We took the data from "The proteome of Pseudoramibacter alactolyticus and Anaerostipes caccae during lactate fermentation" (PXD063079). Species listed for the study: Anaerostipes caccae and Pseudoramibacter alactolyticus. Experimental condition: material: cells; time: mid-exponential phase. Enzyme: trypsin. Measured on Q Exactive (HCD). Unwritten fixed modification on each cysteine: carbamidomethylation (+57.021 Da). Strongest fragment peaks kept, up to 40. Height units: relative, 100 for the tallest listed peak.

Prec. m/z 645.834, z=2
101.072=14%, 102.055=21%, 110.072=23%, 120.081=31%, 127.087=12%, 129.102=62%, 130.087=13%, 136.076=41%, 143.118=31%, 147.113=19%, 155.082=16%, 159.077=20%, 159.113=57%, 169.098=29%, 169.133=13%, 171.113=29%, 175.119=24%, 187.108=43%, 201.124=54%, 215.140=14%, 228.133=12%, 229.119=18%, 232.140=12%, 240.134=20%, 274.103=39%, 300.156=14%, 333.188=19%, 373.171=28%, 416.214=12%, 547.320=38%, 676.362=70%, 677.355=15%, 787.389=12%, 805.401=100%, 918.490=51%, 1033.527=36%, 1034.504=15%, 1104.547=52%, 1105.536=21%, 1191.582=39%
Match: VSADLEETLTGR
Estimated confidence: near certain
Modified residues: none; Monoisotopic mass: 1289.6463 Da; Bonds covered: 9 of 11; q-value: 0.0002; From protein: Glycerol-3-phosphate dehydrogenase [NAD(P)+] (gpsA, B0MEA8); Residues: 61-72; Protein's organism: Anaerostipes caccae; Measured neutral mass: 1289.653 Da; Stretches of unproven order: A3-D4, T8-L9
Peaks accounted for: 102.06: Imm-E, 159.08: int SA, 159.11: a2, 169.10: b2-H2O, 175.12: y1, 187.11: b2, 201.12: int DL-CO, 215.14: int TL, 229.12: int DL, 232.14: y2, 240.13: b3-H2O, 274.10: int SAD, 300.16: int ADL, 333.19: y3, 373.17: b4, 547.32: y5, 676.36: y6, 787.39: y7-H2O, 805.40: y7, 918.49: y8, 1104.55: y10, 1191.58: y11